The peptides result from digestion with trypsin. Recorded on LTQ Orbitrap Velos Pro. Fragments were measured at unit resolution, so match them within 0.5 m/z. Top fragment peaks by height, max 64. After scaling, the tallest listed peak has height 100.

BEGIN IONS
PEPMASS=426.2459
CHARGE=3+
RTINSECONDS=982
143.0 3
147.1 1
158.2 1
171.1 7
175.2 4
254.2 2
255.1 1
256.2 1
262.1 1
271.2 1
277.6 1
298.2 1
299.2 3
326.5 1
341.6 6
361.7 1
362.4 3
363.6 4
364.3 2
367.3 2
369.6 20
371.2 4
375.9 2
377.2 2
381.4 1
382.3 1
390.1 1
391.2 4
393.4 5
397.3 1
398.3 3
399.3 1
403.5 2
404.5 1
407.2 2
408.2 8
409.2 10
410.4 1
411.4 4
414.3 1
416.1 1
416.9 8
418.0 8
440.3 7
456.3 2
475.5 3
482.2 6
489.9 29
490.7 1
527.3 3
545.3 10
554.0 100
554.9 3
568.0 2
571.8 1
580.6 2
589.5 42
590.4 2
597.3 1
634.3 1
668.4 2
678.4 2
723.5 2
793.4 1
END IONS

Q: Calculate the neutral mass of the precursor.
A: The calculation (m/z − 1.00728) × 3 returns 1275.716 Da.

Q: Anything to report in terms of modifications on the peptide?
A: None.

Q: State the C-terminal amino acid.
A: R, arginine.

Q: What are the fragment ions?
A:
* 175.2 = y1
* 456.3 = y4
* 527.3 = y5
* 489.9 = y9++
* 554.0 = y10++
* 369.6 = y10+++
* 589.5 = y11++
* 171.1 = b2
* 299.2 = b3
* 398.3 = b4
* 411.4 = b8++
* 143.0 = a2
* 545.3 = y10-NH3++ or y10-H2O++

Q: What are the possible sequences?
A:
* VAQVRPVAGHSR 0.99

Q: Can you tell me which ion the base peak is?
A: At m/z 554.0 the ion is y10++, which denotes the last 10 residues (QVRPVAGHSR), charge 2+.